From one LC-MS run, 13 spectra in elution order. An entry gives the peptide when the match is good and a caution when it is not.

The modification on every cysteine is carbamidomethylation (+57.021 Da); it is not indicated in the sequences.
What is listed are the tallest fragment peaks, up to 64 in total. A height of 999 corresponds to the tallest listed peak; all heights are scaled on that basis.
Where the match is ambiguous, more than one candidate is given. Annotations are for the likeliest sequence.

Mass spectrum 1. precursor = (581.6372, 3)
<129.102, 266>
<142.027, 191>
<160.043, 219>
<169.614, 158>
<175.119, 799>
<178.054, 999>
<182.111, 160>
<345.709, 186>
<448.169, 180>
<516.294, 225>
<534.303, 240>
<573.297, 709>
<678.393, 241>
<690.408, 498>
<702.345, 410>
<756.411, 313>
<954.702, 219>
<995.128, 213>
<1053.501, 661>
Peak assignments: 175.119 is y1 | 690.408 is y5 | 345.709 is y5++ | 573.297 is b5 | 702.345 is b6 | 1053.501 is b9 | 516.294 is internal PYVR
Ranking:
1) RTVTDEHVDPYVRR (confidence 90%)
Elemental formula: C74H119N25O24
Error: +2.2 ppm
Explained intensity: 51%
Measured neutral mass: 1741.890 Da

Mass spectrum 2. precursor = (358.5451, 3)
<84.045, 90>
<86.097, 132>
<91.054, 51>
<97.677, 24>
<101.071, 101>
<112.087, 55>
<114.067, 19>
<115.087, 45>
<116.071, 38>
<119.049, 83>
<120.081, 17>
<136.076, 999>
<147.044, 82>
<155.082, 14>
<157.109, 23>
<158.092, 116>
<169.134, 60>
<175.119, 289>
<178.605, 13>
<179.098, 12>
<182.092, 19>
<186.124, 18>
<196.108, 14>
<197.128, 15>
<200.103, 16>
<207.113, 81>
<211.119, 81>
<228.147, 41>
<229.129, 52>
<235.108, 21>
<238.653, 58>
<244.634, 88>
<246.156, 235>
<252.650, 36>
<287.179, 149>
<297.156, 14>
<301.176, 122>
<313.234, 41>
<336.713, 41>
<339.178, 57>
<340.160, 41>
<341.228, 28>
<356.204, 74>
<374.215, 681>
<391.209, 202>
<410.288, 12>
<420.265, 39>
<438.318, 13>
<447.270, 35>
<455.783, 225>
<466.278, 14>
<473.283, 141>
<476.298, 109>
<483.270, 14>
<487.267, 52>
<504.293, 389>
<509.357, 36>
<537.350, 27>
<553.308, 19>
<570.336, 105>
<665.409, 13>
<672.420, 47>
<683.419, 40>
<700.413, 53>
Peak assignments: 175.119 is y1 | 246.156 is y2 | 374.215 is y3 | 473.283 is y4 | 570.336 is y5 | 683.419 is y6 | 420.265 is y7++ | 455.783 is y8++ | 235.108 is b2 | 391.209 is b3 | 196.108 is b3++ | 504.293 is b4 | 252.650 is b4++ | 301.176 is b5++ | 700.413 is b6 | 157.109 is y1-H2O | 158.092 is y1-NH3 | 228.147 is y2-H2O | 229.129 is y2-NH3 | 356.204 is y3-H2O | 179.098 is y3-NH3++ | 553.308 is y5-NH3 | 447.270 is y8-NH3++ | 487.267 is b4-NH3 | 207.113 is a2 | 476.298 is a4 | 672.420 is a6 | 169.134 is internal PV-CO | 197.128 is internal PV | 200.103 is internal QA | 341.228 is internal ARL | 84.045 is immonium Q-NH3 | 86.097 is immonium L/I | 101.071 is immonium Q | 112.087 is immonium R-NH3 | 136.076 is immonium Y
Ranking:
1) YARLPVQAR (confidence 99%)
Elemental formula: C48H80N16O12
Error: -0.6 ppm
Explained intensity: 81%
Measured neutral mass: 1072.613 Da

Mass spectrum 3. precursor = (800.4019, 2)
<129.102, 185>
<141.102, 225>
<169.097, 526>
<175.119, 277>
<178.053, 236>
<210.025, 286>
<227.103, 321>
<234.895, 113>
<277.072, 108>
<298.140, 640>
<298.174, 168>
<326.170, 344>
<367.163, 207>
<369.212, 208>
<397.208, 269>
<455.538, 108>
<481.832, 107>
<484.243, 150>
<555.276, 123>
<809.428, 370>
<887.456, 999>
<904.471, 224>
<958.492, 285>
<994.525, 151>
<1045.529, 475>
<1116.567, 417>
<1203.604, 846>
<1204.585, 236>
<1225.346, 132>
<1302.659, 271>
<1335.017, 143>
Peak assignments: 175.119 is y1 | 887.456 is y8 | 958.492 is y9 | 1045.529 is y10 | 1116.567 is y11 | 1203.604 is y12 | 1302.659 is y13 | 169.097 is b2 | 298.140 is b3 | 397.208 is b4 | 484.243 is b5 | 555.276 is b6 | 141.102 is a2 | 369.212 is a4 | 227.103 is internal PE | 298.174 is internal PSL | 326.170 is internal PEV
Ranking:
1) APEVSASAPSLSEAQR (confidence 99%)
Elemental formula: C66H110N20O26
Error: -0.5 ppm
Explained intensity: 72%
Measured neutral mass: 1598.789 Da

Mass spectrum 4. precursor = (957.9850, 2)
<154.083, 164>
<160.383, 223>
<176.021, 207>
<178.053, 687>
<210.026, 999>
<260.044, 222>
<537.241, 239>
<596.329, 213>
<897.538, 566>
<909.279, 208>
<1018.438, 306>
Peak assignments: 897.538 is y8 | 1018.438 is b9
Ranking:
1) GLLMEQACDGIPRGNRK (confidence 60%)
2) anything else (confidence 40%)
Measured neutral mass: 1913.955 Da

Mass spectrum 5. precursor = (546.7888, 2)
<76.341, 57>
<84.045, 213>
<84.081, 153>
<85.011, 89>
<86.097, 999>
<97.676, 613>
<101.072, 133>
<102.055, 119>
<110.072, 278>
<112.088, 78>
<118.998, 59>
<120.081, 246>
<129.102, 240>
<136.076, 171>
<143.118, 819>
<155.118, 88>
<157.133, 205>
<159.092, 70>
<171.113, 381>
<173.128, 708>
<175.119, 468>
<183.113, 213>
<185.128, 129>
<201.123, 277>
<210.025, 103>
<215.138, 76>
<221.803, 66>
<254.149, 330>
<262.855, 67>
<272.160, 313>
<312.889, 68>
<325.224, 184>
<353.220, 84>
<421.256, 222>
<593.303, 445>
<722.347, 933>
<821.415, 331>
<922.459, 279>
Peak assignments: 175.119 is y1 | 421.256 is y3 | 593.303 is y5 | 722.347 is y6 | 821.415 is y7 | 922.459 is y8 | 171.113 is b2 | 272.160 is b3 | 254.149 is b3-H2O | 353.220 is b4-H2O | 143.118 is a2 | 173.128 is internal TV-CO | 183.113 is internal TV-H2O | 201.123 is internal TV | 215.138 is internal LT | 84.045 is immonium E-H2O | 86.097 is immonium L/I | 102.055 is immonium E | 112.088 is immonium R-NH3 | 120.081 is immonium F
Ranking:
1) GLTVEGDFVR (confidence 99%)
Elemental formula: C48H77N13O16
Error: +1.8 ppm
Explained intensity: 73%
Measured neutral mass: 1091.563 Da

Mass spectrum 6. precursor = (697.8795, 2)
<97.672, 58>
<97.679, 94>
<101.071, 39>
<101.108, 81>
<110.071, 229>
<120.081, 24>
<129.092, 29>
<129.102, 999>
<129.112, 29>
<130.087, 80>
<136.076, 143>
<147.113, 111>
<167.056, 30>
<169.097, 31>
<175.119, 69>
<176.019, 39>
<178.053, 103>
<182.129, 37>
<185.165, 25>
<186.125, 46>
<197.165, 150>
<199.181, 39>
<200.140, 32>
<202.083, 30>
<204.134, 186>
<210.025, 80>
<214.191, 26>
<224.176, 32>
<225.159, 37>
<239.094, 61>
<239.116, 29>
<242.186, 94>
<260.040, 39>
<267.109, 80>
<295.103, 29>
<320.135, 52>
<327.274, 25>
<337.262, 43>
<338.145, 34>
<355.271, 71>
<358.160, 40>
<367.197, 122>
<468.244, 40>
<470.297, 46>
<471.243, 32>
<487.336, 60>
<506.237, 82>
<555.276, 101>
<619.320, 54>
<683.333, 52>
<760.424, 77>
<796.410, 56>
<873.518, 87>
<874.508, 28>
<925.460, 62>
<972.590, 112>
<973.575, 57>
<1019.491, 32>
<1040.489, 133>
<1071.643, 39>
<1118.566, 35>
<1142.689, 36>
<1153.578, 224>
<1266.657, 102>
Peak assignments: 147.113 is y1 | 204.134 is y2 | 367.197 is y3 | 468.244 is y4 | 555.276 is y5 | 683.333 is y6 | 925.460 is y8 | 1040.489 is y9 | 1153.578 is y10 | 1266.657 is y11 | 242.186 is b2 | 355.271 is b3 | 470.297 is b4 | 129.102 is y1-H2O | 130.087 is y1-NH3 | 186.125 is y2-H2O | 224.176 is b2-H2O | 225.159 is b2-NH3 | 337.262 is b3-H2O | 101.108 is a1 | 214.191 is a2 | 327.274 is a3 | 358.160 is internal LDE | 471.243 is internal LLDE | 101.071 is immonium Q | 136.076 is immonium Y
Ranking:
1) KLLDELQSTYGK (confidence 99%)
Elemental formula: C62H103N15O21
Error: -0.6 ppm
Explained intensity: 57%
Measured neutral mass: 1393.744 Da
Further peaks fit a co-eluting peptide: HEAPALQNSAVVLSADKLAR (3+, m/z 697.38): 175.119 is y1 | 267.109 is b2 | 338.145 is b3 | 487.336 is y4 | 506.237 is b5 | 619.320 is b6 | 873.518 is y8 | 1019.491 is b10 | 1118.566 is b11 | 1142.689 is y11

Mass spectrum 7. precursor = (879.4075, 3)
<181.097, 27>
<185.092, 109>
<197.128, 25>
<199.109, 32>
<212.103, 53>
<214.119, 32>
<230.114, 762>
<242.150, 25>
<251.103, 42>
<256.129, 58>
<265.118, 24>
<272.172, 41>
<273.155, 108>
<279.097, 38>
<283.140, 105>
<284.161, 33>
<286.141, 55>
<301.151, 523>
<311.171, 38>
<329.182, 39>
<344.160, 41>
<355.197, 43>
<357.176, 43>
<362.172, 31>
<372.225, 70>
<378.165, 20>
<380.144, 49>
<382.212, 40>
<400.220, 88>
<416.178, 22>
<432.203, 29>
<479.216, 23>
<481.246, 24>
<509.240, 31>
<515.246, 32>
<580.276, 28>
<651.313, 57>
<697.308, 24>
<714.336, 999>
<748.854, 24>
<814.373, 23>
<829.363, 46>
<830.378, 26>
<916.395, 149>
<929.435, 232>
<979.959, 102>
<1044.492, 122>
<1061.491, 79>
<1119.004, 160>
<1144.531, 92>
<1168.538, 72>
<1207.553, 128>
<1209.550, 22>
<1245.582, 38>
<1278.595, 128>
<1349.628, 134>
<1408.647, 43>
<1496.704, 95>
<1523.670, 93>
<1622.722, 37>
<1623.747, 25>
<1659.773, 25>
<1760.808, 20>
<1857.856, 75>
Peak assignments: 272.172 is y2 | 432.203 is y3 | 714.336 is y6 | 829.363 is y7 | 916.395 is y8 | 1044.492 is y9 | 1207.553 is y10 | 1278.595 is y11 | 1349.628 is y12 | 1496.704 is y13 | 748.854 is y13++ | 1659.773 is y14 | 830.378 is y14++ | 1760.808 is y15 | 1857.856 is y16 | 929.435 is y16++ | 979.959 is y17++ | 1061.491 is y18++ | 1119.004 is y19++ | 1168.538 is y20++ | 230.114 is b3 | 301.151 is b4 | 400.220 is b5 | 515.246 is b6 | 697.308 is y6-NH3 | 212.103 is b3-H2O | 283.140 is b4-H2O | 382.212 is b5-H2O | 273.155 is a4 | 372.225 is a5 | 181.097 is internal TP-H2O | 199.109 is internal TP | 214.119 is internal AAA | 242.150 is internal AAV | 251.103 is internal DY-CO | 265.118 is internal YT | 279.097 is internal DY | 286.141 is internal AVD | 344.160 is internal YTP-H2O | 357.176 is internal AAVD | 362.172 is internal YTP | 378.165 is internal VDY | 380.144 is internal DYT | 479.216 is internal VDYT | 509.240 is internal PTYF | 580.276 is internal PTYFA | 651.313 is internal PTYFAA
Ranking:
1) SAAAVDYTPTYFAAYKSDPGQCPR (confidence 99%)
Elemental formula: C117H170N30O38S
Error: -0.2 ppm
Explained intensity: 87%
Measured neutral mass: 2635.201 Da

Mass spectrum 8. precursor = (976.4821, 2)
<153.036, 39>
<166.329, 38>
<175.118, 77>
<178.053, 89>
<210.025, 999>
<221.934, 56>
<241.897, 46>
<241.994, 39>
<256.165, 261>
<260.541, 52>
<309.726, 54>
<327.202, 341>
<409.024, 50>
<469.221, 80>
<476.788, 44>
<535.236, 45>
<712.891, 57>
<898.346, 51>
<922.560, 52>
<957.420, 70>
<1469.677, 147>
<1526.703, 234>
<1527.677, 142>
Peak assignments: 175.118 is y1 | 469.221 is y3 | 957.420 is y7 | 1469.677 is y12 | 1526.703 is y13 | 256.165 is b3 | 327.202 is b4
Ranking:
1) GVVAVGPSAKEMEIDMYR (confidence 90%)
Elemental formula: C84H138N22O27S2
Error: -2.4 ppm
Explained intensity: 40%
Measured neutral mass: 1950.950 Da

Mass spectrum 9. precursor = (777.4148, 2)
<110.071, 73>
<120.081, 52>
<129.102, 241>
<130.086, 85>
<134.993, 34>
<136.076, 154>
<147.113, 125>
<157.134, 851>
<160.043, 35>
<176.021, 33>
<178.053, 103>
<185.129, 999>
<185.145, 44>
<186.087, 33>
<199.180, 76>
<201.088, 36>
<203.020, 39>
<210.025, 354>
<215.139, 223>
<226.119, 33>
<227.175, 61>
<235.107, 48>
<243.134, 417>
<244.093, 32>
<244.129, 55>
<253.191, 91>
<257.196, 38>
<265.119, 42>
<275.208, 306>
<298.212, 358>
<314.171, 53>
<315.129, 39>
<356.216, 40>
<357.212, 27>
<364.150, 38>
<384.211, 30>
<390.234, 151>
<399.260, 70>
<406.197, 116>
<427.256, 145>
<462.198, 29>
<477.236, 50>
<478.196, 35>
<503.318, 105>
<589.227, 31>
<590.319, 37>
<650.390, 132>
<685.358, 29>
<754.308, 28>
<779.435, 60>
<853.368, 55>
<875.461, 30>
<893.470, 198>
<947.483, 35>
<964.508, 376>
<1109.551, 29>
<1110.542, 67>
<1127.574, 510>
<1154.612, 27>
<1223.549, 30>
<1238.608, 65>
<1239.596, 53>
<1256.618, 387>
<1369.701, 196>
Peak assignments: 147.113 is y1 | 275.208 is y2 | 390.234 is y3 | 503.318 is y4 | 650.390 is y5 | 779.435 is y6 | 893.470 is y7 | 964.508 is y8 | 1127.574 is y9 | 1256.618 is y10 | 1369.701 is y11 | 685.358 is y11++ | 185.129 is b2 | 298.212 is b3 | 427.256 is b4 | 590.319 is b5 | 129.102 is y1-H2O | 130.086 is y1-NH3 | 257.196 is y2-H2O | 875.461 is y7-H2O | 947.483 is y8-NH3 | 1110.542 is y9-NH3 | 1238.608 is y10-H2O | 1239.596 is y10-NH3 | 157.134 is a2 | 399.260 is a4 | 186.087 is internal AN | 199.180 is internal LL-CO | 215.139 is internal LE-CO | 227.175 is internal LL | 235.107 is internal YA | 243.134 is internal LE | 244.093 is internal NE | 244.129 is internal DK | 315.129 is internal ANE | 356.216 is internal LLE | 357.212 is internal LDK | 364.150 is internal EYA | 406.197 is internal LEY | 462.198 is internal ANEF | 477.236 is internal LEYA | 478.196 is internal EYAN | 120.081 is immonium F | 136.076 is immonium Y
Ranking:
1) ALLEYANEFLDKK (confidence 99%)
Elemental formula: C72H112N16O22
Error: +0.9 ppm
Explained intensity: 86%
Measured neutral mass: 1552.815 Da

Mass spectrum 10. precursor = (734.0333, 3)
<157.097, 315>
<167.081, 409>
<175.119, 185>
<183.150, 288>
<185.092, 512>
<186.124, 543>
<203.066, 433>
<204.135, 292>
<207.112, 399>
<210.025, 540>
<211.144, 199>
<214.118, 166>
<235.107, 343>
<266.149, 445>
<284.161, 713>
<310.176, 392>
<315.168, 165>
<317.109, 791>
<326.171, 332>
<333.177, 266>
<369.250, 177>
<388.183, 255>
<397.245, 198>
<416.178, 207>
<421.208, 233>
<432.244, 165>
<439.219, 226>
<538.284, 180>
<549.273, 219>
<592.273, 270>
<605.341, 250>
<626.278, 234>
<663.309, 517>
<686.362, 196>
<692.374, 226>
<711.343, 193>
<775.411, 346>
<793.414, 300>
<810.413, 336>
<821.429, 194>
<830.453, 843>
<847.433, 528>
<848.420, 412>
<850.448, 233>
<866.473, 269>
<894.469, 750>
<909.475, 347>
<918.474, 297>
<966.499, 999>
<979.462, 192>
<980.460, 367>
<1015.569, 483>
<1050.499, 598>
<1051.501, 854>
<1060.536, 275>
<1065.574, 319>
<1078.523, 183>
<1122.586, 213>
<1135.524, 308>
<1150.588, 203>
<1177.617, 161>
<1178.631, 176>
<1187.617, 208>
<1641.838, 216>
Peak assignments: 204.135 is y2 | 333.177 is y3 | 432.244 is y4 | 592.273 is y5 | 663.309 is y6 | 847.433 is y8 | 918.474 is y9 | 1078.523 is y10 | 1135.524 is y11 | 711.343 is b6 | 810.413 is b7 | 909.475 is b8 | 966.499 is b9 | 1065.574 is b10 | 1122.586 is b11 | 186.124 is y2-H2O | 315.168 is a3 | 214.118 is internal GVG
Ranking:
1) ENVRPDVVGVGCALAACVEGK (confidence 99%)
Elemental formula: C91H154N28O31S2
Error: +0.2 ppm
Explained intensity: 28%
Measured neutral mass: 2199.078 Da

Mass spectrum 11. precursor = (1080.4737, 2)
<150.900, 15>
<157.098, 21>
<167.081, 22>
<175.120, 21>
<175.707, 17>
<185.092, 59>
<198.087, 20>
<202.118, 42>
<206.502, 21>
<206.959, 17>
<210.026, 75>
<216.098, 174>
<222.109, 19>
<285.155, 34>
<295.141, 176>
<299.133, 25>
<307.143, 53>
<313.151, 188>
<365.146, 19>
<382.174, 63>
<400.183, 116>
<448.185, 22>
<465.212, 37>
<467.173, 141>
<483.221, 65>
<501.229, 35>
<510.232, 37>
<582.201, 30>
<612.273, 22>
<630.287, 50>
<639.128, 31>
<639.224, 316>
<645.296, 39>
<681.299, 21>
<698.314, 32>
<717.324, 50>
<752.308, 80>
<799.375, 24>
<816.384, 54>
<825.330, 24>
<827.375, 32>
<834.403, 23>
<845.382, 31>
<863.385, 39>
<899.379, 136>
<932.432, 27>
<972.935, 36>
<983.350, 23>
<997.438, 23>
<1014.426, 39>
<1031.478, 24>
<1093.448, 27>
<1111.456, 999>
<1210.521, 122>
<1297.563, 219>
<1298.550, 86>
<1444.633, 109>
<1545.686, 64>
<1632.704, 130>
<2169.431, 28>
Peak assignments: 307.143 is y2 | 467.173 is y3 | 582.201 is y4 | 639.224 is y5 | 752.308 is y6 | 899.379 is y7 | 1111.456 is y9 | 1210.521 is y10 | 1297.563 is y11 | 1444.633 is y12 | 1545.686 is y13 | 1632.704 is y14 | 972.935 is y17++ | 216.098 is b2 | 313.151 is b3 | 400.183 is b4 | 863.385 is b8 | 1093.448 is y9-H2O | 198.087 is b2-H2O | 295.141 is b3-H2O | 382.174 is b4-H2O | 510.232 is b5-H2O | 698.314 is b7-H2O | 845.382 is b8-H2O | 1031.478 is b10-H2O | 285.155 is a3 | 157.098 is internal PS-CO | 167.081 is internal PS-H2O | 185.092 is internal PS | 299.133 is internal NPS | 501.229 is internal PSQST
Ranking:
1) TNPSQSTFSVPDFIGDCCK (confidence 99%)
Elemental formula: C91H138N24O33S2
Error: +1.3 ppm
Explained intensity: 79%
Measured neutral mass: 2158.933 Da

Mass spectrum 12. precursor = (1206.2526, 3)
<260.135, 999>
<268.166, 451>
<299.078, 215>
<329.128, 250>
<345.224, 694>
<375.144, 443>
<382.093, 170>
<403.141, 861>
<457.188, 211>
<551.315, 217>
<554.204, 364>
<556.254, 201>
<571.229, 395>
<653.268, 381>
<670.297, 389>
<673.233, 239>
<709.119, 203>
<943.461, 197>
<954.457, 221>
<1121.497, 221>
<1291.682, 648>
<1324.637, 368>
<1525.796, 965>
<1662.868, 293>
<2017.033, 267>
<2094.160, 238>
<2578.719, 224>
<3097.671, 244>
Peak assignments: 345.224 is y3 | 1291.682 is y12 | 1525.796 is y14 | 1662.868 is y15 | 2017.033 is y19 | 403.141 is b4 | 571.229 is b6 | 670.297 is b7 | 554.204 is b6-NH3 | 653.268 is b7-NH3 | 375.144 is a4 | 268.166 is internal PAV | 329.128 is internal CPA
Ranking:
1) NAGCPAVSTLPSDAQMPASVHPHPLVNGGFFDVAR (confidence 60%)
2) anything else (confidence 40%)
Measured neutral mass: 3615.736 Da

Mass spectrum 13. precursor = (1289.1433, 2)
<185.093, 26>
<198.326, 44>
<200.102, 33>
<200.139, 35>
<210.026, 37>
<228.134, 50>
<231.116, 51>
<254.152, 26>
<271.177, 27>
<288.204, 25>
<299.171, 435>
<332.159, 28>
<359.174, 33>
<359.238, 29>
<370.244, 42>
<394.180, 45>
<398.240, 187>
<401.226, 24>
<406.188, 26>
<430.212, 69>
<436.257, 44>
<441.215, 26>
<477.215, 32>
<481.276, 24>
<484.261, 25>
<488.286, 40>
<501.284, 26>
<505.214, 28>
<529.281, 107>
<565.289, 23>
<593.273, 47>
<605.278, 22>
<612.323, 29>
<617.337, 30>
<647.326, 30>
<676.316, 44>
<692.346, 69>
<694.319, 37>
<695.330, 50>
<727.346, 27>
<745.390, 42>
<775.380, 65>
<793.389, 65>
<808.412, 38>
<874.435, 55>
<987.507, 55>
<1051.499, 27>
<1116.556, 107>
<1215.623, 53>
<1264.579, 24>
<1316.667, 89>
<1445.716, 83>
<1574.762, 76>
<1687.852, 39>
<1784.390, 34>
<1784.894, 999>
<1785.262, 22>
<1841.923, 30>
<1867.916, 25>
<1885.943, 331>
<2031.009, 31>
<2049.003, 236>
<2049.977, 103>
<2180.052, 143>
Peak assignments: 288.204 is y2 | 359.238 is y3 | 488.286 is y4 | 745.390 is y6 | 874.435 is y7 | 987.507 is y8 | 1116.556 is y9 | 1215.623 is y10 | 1316.667 is y11 | 1445.716 is y12 | 1574.762 is y13 | 1687.852 is y14 | 1784.894 is y15 | 1885.943 is y16 | 2049.003 is y17 | 2180.052 is y18 | 299.171 is b3 | 398.240 is b4 | 529.281 is b5 | 692.346 is b6 | 793.389 is b7 | 1867.916 is y16-H2O | 2031.009 is y17-H2O | 775.380 is b7-H2O | 271.177 is a3 | 370.244 is a4 | 501.284 is a5 | 200.102 is internal AQ | 200.139 is internal QV-CO | 228.134 is internal QV | 231.116 is internal VM | 359.174 is internal QVM | 394.180 is internal VMY | 430.212 is internal AQVM
Ranking:
1) VAQVMYTPIEETVELEQEEALR (confidence 99%)
Elemental formula: C112H181N27O40S
Error: +1.6 ppm
Explained intensity: 79%
Measured neutral mass: 2576.272 Da

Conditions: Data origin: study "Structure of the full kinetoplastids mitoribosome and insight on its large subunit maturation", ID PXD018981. Organisms in this study: Leishmania tarentolae and Trypanosoma cruzi cruzi. Digestion protease: trypsin. Fragmentation: HCD; instrument: Q Exactive.